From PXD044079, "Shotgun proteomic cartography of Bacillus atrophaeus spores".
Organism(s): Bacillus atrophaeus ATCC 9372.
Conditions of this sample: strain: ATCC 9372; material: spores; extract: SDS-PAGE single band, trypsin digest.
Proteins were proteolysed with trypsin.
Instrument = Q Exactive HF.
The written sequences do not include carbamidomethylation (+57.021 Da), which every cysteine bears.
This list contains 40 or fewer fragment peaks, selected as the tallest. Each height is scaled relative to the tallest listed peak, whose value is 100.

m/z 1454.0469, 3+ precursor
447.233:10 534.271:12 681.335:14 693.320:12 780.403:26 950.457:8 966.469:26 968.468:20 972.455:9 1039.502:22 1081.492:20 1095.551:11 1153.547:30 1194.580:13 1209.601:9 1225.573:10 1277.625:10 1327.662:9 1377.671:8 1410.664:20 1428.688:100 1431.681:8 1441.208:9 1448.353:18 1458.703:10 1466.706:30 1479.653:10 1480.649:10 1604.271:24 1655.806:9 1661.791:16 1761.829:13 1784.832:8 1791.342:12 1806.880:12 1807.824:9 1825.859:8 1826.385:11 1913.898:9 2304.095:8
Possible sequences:
1. AFIESYKEANPNDEVVHIDLYKENIPHIDADVFSGWGK, probability 90%
PTMs: none | Bond coverage: 17 of 37 | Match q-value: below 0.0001 | From protein: FMN dependent NADH:quinone oxidoreductase (azoR, A0ABM5M1B0) | Location: 25-62 | Organism: Bacillus atrophaeus | Neutral mass: 4359.119 Da
Identified fragments:
1428.69  y_13
1466.71  b_25^2+
1153.55  b_10
780.40  y_7
966.47  y_9
1604.27  y_28^2+
1039.50  b_9
968.47  b_8
1081.49  y_10
1410.66  y_13-18
1448.35  prec-17^3+
681.34  y_6
1194.58  y_11
534.27  y_5
693.32  b_6-18
1806.88  b_16
1277.63  y_22^2+
447.23  y_4
1480.65  b_13 M+1
1479.65  b_13
1441.21  y_25^2+
1655.81  y_15
1913.90  b_33^2+
972.46  b_17^2+
1784.83  y_16
2304.10  y_20
950.46  b_8-18